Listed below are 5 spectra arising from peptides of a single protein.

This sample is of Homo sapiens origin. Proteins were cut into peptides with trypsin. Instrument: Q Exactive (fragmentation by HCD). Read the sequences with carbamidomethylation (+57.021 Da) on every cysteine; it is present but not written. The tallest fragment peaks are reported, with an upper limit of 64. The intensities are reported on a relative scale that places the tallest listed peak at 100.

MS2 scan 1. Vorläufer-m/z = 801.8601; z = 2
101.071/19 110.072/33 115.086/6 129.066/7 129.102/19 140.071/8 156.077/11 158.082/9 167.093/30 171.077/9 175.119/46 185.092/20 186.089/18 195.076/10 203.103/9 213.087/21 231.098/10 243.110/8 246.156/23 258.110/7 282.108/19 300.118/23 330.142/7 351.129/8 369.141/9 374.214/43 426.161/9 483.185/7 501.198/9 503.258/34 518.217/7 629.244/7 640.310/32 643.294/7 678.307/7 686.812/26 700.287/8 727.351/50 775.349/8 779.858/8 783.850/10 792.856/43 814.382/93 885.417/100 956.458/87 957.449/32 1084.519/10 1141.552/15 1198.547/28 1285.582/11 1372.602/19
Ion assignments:
175.12,y1 +R
246.16,y2 +A
374.21,y3 +Q
503.26,y4 +E
640.31,y5 +H
727.35,y6 +S
814.38,y7 +S
885.42,y8 +A
956.46,y9 +A
1084.52,y10 +Q
1141.55,y11 +G
1198.55,y12 +G
1285.58,y13 +S
643.29,y13 2+
1372.60,y14 +S
686.81,y14 2+
231.10,b2 +ET
678.31,y14-NH3 2+
213.09,b2-H2O
300.12,b3-H2O
501.20,b6-H2O
629.24,b7-H2O
700.29,b8-H2O
203.10,a2
792.86,precursor-H2O 2+
186.09,int(GQ)
243.11,int(GGQ)
258.11,int(EQ)
330.14,int(SGGQ)
101.07,Q immonium
110.07,H immonium
Rank 1: ETSSGGQAASSHEQAR (99%)

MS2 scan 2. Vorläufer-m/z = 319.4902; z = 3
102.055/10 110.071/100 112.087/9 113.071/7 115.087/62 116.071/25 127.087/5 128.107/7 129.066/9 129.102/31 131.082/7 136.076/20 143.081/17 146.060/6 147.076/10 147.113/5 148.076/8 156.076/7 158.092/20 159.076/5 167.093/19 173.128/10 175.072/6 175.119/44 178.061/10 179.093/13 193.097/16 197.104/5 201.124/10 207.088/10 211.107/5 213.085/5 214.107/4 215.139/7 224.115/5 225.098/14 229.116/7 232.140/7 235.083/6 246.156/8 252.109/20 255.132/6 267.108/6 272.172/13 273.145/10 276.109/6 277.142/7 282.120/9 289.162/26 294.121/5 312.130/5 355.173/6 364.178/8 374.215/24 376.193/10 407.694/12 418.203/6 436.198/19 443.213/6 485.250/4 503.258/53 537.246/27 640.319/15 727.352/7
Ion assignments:
175.12,y1 +R
246.16,y2 +A
374.22,y3 +Q
503.26,y4 +E
640.32,y5 +H
727.35,y6 +S
364.18,y6 2+
407.69,y7 2+ +S
443.21,y8 2+ +A
143.08,b2 +AA
158.09,y1-NH3
485.25,y4-H2O
355.17,y6-H2O 2+
436.20,b5-H2O
115.09,a2
131.08,int(AS-CO)
147.08,int(SS-CO)
159.08,int(AS)
175.07,int(SS)
197.10,int(SH-CO)
207.09,int(SH-H2O)
225.10,int(SH)
267.11,int(HE)
294.12,int(SSH-H2O)
312.13,int(SSH)
102.06,E immonium
110.07,H immonium
112.09,R-NH3 immonium
Rank 1: AASSHEQAR (99%)

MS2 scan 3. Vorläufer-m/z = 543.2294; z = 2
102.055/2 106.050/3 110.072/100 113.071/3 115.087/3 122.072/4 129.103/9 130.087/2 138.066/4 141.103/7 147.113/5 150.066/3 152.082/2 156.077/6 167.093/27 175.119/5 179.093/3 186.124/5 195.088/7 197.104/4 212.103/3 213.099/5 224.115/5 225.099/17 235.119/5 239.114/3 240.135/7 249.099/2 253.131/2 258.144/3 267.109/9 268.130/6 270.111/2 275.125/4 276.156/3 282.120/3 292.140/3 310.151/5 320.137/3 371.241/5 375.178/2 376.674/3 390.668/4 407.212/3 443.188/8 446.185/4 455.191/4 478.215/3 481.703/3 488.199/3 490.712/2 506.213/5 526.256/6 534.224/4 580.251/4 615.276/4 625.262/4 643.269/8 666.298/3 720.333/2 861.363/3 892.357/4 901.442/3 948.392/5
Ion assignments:
106.05,y1 +S
443.19,y4 +HEA
580.25,y5 +H
861.36,y8 +GSH
948.39,y9 +S
225.10,b2 +HS
282.12,b3 +G
506.21,b5 +SH
643.27,b6 +H
390.67,b7 2+ +H
455.19,b8 2+ +E
490.71,b9 2+ +A
488.20,b5-H2O
625.26,b6-H2O
446.19,b8-H2O 2+
481.70,b9-H2O 2+
197.10,a2
478.22,a5
615.28,a6
534.22,precursor-H2O 2+
239.11,int(HE-CO)
249.10,int(HE-H2O)
267.11,int(HE)
275.13,int(HH)
102.06,E immonium
110.07,H immonium
Rank 1: HSGSHHHEAS (99%)

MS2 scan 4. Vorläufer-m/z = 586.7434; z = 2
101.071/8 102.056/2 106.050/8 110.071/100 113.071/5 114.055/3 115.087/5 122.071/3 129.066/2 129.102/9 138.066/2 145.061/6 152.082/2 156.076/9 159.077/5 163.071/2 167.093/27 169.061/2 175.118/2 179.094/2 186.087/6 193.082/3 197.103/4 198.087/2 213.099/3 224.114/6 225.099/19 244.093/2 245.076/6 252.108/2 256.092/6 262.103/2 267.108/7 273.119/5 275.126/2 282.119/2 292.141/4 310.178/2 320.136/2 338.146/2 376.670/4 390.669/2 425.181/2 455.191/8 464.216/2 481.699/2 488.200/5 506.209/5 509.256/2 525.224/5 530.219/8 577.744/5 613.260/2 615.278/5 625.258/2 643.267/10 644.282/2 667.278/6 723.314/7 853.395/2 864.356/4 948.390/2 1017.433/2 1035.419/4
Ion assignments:
106.05,y1 +S
193.08,y2 +S
530.22,y5 +HEA
667.28,y6 +H
948.39,y9 +GSH
1035.42,y10 +S
225.10,b2 +HS
282.12,b3 +G
506.21,b5 +SH
643.27,b6 +H
390.67,b7 2+ +H
455.19,b8 2+ +E
488.20,b5-H2O
625.26,b6-H2O
481.70,b9-H2O 2+
197.10,a2
615.28,a6
577.74,precursor-H2O 2+
145.06,int(SG)
159.08,int(AS)
267.11,int(HE)
275.13,int(HH)
320.14,int(HEA-H2O)
338.15,int(HEA)
102.06,E immonium
110.07,H immonium
Rank 1: HSGSHHHEASS (99%)

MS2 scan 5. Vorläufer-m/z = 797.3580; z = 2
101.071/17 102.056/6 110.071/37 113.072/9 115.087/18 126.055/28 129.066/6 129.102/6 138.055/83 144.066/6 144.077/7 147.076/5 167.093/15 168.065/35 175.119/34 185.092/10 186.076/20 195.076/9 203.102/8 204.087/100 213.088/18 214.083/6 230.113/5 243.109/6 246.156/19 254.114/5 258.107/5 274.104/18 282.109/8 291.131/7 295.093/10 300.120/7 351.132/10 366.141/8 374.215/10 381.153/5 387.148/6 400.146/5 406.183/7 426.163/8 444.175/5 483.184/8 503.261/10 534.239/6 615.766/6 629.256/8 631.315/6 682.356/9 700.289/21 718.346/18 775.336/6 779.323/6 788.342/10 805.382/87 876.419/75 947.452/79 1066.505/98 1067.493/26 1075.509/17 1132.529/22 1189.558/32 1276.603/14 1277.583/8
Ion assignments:
175.12,y1 +R
246.16,y2 +A
374.22,y3 +Q
503.26,y4 +E
631.32,y5 +Q
718.35,y6 +S
805.38,y7 +S
876.42,y8 +A
947.45,y9 +A
1075.51,y10 +Q
1132.53,y11 +G
1189.56,y12 +G
1276.60,y13 +S
213.09,b2-H2O
300.12,b3-H2O
387.15,b4-H2O
444.18,b5-H2O
629.26,b7-H2O
700.29,b8-H2O
102.06,a1
203.10,a2
230.11,int(AAS)
243.11,int(GGQ)
258.11,int(QE)
101.07,Q immonium
Rank 1: ETSSGGQAASSQEQAR (99%)

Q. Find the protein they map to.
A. Filaggrin (FLG, P20930).